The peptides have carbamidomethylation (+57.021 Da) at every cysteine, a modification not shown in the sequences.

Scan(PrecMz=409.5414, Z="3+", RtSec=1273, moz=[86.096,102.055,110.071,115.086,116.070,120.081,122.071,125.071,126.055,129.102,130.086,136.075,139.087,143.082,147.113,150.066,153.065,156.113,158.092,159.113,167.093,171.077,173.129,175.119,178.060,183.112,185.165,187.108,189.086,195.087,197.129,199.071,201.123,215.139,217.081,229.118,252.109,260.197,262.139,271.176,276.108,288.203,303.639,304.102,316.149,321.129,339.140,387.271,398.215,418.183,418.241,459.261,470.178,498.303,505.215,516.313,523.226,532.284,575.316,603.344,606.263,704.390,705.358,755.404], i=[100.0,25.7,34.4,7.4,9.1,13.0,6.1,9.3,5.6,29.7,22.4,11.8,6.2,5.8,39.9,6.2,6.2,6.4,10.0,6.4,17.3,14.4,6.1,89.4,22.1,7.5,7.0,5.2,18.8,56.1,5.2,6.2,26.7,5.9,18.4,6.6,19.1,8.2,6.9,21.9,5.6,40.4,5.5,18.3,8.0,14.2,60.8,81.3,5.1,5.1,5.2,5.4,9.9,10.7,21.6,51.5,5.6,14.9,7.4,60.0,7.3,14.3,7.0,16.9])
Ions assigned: 175.119 (y1); 288.203 (y2); 387.271 (y3); 516.313 (y4); 603.344 (y5); 704.390 (y6); 195.087 (b2); 252.109 (b3); 339.140 (b4); 523.226 (b6); 158.092 (y1-NH3); 271.176 (y2-NH3); 498.303 (y4-H2O); 321.129 (b4-H2O); 418.183 (b5-H2O); 505.215 (b6-H2O); 606.263 (b7-H2O); 167.093 (a2); 171.077 (internal ST-H2O); 189.086 (internal ST); 199.071 (internal SE-H2O); 201.123 (internal EV-CO); 217.081 (internal SE); 229.118 (internal EV); 316.149 (internal SEV); 86.096 (immonium L/I); 102.055 (immonium E); 110.071 (immonium H)
Match: GHGSPSTSEVLR
Match confidence: 99%
Alternatives: nothing close
Modified residues: none
Precursor error: -2.2 ppm
Explained intensity: 70%
Cleavages seen: 9 of 11
Protein match: GPI ethanolamine phosphate transferase 2, catalytic subunit (PIGG, Q5H8A4)
Protein's organism: Homo sapiens
Measured neutral mass: 1225.602 Da
Order not fixed by the main ion series: G1-H2, P5-S6

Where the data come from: Species in the dataset: Caenorhabditis elegans and Homo sapiens. The peptides come from proteins digested with trypsin. Tandem mass spectra were obtained on Q Exactive HF by means of HCD fragmentation.